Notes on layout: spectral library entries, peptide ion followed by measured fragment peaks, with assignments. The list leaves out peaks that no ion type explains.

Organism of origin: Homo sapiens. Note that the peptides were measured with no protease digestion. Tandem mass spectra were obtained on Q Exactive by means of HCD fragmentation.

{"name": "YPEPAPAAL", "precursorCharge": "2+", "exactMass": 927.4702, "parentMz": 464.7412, "mz_array": [102.055, 132.102, 136.075, 141.102, 169.097, 203.139, 227.103, 233.128, 240.134, 261.123, 266.149, 324.156, 337.187, 371.229, 390.165, 395.192, 408.224, 487.218, 530.260, 558.255, 563.282, 655.306, 698.350, 726.345, 769.387, 797.382], "intensity_array": [4, 100, 15, 5, 14, 31, 13, 5, 12, 6, 4, 4, 15, 4, 8, 16, 8, 3, 6, 47, 4, 3, 11, 43, 7, 17], "ann": ["E immonium", "y1", "Y immonium", "internal PA-CO", "internal PA", "y2", "internal PE", "a2", "internal APA", "b2", "internal PAP", "internal PEP", "internal PAPA", "y4", "b3", "internal PEPA", "internal PAPAA", "b4", "a5", "b5", "internal PEPAPA", "b6", "a7", "b7", "a8", "b8"]}
Posterior probability: 0.98

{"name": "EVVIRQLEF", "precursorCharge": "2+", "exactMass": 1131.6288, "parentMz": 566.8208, "mz_array": [120.081, 166.086, 201.123, 211.108, 229.118, 243.134, 277.118, 310.176, 328.187, 527.293, 579.361, 692.371, 707.419, 725.431, 805.456, 810.520, 820.503, 838.515, 904.524, 949.546, 967.556], "intensity_array": [85, 100, 70, 10, 29, 7, 25, 8, 6, 9, 9, 21, 22, 7, 34, 7, 19, 12, 64, 21, 19], "ann": ["F immonium", "y1", "a2", "b2-H2O", "b2", "internal LE", "y2-H2O", "b3-H2O", "b3", "internal RQLE", "b5-H2O", "y5", "b6-H2O", "b6", "y6", "a7", "b7-H2O", "b7", "y7", "b8-H2O", "b8"]}
Posterior probability: 0.99